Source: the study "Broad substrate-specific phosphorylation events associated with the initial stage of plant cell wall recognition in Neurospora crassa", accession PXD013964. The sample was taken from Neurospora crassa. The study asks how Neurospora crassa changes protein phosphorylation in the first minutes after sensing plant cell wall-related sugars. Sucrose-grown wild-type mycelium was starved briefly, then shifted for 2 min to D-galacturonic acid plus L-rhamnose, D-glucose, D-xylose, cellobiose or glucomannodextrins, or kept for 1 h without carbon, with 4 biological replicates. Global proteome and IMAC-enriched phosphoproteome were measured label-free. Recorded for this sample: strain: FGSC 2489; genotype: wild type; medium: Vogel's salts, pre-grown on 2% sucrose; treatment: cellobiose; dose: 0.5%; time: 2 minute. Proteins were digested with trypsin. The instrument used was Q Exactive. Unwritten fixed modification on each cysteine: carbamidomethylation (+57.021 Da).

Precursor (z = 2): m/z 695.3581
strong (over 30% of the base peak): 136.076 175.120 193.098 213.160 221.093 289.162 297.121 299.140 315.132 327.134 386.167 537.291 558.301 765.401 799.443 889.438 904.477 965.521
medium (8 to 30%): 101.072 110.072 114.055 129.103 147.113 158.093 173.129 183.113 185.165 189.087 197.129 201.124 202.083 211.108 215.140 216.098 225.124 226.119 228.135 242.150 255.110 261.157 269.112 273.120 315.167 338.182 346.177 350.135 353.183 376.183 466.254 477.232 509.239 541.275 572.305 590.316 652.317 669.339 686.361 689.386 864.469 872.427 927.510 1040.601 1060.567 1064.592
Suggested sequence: GYELQLQPQTGR
Assignment confidence: high, 99%
Molecular formula: C60H96N18O20; Theoretical neutral mass: 1388.7048 Da; Precursor error: -2.3 ppm; Intensity explained: 27%; Bonds covered: 7 of 11; Organism: Neurospora crassa
What each peak is:
101.072,immonium Q
136.076,immonium Y
158.093,y1-NH3
175.120,y1
193.098,a2
221.093,b2
350.135,b3
541.275,y5-NH3
558.301,y5
669.339,y6-NH3
686.361,y6
799.443,y7
927.510,y8
1040.601,y9